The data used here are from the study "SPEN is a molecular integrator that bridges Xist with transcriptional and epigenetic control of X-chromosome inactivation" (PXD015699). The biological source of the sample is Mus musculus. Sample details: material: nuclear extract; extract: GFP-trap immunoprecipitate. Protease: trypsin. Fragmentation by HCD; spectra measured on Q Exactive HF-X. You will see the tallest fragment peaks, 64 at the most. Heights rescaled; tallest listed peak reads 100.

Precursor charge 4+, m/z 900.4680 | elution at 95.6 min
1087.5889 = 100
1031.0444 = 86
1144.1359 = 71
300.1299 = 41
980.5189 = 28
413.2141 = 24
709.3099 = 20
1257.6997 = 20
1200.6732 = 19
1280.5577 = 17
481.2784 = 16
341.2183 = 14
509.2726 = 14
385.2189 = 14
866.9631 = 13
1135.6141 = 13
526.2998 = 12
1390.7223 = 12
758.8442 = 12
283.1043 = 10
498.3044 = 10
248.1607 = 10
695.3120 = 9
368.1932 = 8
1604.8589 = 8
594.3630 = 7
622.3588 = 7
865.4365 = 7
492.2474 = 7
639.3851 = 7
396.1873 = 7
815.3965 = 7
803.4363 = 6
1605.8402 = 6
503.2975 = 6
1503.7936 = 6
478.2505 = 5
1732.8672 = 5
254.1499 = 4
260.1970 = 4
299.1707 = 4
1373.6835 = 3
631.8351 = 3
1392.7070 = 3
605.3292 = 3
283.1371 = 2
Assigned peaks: y2 260.1970, b13^2+ 709.3099, b14^2+ 758.8442, y7-17 803.4363, b15^2+ 815.3965, b12 1280.5577
Likeliest peptide: AFTDSRDDMALGHVIVLLQQEWPRGENLFLK
Certainty: 60%
Close rivals: n/a
Neutral mass: 3597.843 Da
Probable second peptide in the scan: GQNLLLTNLQTIQGILERSETETK (3+), giving y2 248.1607, b3 300.1299, b4 413.2141, y4 478.2505, b5 526.2998, b6 639.3851, y12 1390.7223, y13 1503.7936, y14 1604.8589